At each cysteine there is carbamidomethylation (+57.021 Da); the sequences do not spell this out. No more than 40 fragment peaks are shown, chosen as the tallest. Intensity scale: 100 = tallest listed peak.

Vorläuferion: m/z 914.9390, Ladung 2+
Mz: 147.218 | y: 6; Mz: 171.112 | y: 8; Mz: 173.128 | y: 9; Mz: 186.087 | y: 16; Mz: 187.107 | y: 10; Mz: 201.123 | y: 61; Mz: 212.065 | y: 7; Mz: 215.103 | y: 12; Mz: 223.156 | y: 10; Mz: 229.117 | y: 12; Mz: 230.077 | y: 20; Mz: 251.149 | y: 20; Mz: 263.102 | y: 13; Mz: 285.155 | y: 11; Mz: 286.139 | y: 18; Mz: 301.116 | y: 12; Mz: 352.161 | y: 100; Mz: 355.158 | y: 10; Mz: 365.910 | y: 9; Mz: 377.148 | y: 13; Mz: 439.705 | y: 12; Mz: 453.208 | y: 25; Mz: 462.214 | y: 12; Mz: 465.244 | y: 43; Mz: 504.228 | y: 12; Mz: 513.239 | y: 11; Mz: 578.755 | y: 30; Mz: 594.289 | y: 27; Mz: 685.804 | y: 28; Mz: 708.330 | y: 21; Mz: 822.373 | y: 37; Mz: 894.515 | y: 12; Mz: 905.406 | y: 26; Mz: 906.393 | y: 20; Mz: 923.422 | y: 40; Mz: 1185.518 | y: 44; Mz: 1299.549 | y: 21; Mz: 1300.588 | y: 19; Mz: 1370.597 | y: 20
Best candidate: DVHLENNTFDNAVDIL (99%)
Mods: none; Molecular formula: C79H121N21O29; Precursor mass error: -0.3 ppm; Explained intensity: 84%; Bond coverage: 10 of 15; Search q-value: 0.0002; Taxon: Madurella mycetomatis; Observed mass: 1827.863 Da; Order taken from the database: D1-V2, F9-D10, V13-L16
Fragment matches:
int AV 171.112
int NA 186.087
a_2 187.107
int DI-CO 201.123
b_2 215.103
int HL-CO 223.156
int DI 229.117
int DN 230.077
int HL 251.149
int FD 263.102
int NAV 285.155
int AVD 286.139
int DNA 301.116
b_3 352.161
int FDN 377.148
b_8-H2O++ 453.208
b_8++ 462.214
b_4 465.244
b_5 594.289
b_12++ 685.804
b_6 708.330
b_7 822.373
b_8-H2O 905.406
b_8-NH3 906.393
b_8 923.422
b_10 1185.518
b_11 1299.549
b_12 1370.597

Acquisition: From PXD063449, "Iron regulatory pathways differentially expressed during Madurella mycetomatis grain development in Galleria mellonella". Sample: Madurella mycetomatis. Madurella mycetomatis grain formation was studied in a Galleria mellonella larval infection model by transcriptomics. Sample details: strain: MM55; material: mycelia; treatment: iron limitation; time: 7 days; medium: iron-deplete yeast nitrogen base with glucose and glutamine, pH 6.5; extract: SDS lysate, FASP tryptic digest. Protease for the digest: trypsin. Data were collected with HCD fragmentation on Q Exactive.